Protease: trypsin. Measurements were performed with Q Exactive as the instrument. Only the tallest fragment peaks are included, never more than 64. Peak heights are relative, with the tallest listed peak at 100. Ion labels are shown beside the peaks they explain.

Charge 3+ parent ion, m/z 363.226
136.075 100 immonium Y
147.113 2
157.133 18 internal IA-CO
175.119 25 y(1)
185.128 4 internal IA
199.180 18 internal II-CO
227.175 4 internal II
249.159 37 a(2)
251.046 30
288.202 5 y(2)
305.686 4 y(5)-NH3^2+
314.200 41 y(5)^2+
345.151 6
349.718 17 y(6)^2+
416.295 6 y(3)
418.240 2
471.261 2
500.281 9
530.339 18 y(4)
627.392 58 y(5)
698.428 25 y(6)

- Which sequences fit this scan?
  {"YIIAPNKLR": "99%"}

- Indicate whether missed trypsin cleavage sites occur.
  Missed sites: 1, after K7.

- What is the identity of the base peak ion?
  Ion: immonium Y. m/z: 136.075. Corresponds to the immonium ion of tyrosine.

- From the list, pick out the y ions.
  y1, y2, y3, y4, y5 and y6.